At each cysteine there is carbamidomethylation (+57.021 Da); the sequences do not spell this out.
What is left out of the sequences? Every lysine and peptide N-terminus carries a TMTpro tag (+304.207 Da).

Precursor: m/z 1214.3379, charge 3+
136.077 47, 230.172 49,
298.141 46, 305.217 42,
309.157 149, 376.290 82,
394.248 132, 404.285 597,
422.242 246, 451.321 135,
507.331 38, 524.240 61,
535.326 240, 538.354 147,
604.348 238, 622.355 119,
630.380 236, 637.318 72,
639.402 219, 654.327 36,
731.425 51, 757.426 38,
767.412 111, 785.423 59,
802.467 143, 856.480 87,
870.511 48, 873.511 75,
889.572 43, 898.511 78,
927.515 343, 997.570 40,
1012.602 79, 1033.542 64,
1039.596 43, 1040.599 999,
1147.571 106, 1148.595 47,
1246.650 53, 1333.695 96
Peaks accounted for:
451.321 y1
538.354 y2
639.402 y3
802.467 y4
873.511 y5
1033.542 y6
1147.571 y7
1246.650 y8
1333.695 y9
404.285 b1
630.380 b3
856.480 b5
927.515 b6
1040.599 b7
376.290 a1
1012.602 a7
298.141 internal PEA
309.157 internal PPN
422.242 internal IPPN
524.240 internal PEPEA
535.326 internal PPNIL
622.355 internal PPNILS
637.318 internal PEPEAI
136.077 Y immonium
305.217 cleaved tag
What it could be:
* VPEPEAIPPNILSYLVTGISVNCAYTSK: 0.99
Mods: only the fixed ones
Calculated mass: 3639.9719 Da
Precursor mass error: +5.5 ppm
Share of listed intensity explained: 81%
Taxon: Mus musculus
Observed mass: 3639.992 Da
Order not shown by the fragments: P2-E3, P4-E5, P8-I19

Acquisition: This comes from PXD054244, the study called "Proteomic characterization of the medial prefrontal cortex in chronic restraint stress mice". This one is from Mus musculus. Conditions of this sample: material: medial prefrontal cortex. Enzyme used for proteolysis: trypsin. The instrument used was Orbitrap Fusion Lumos.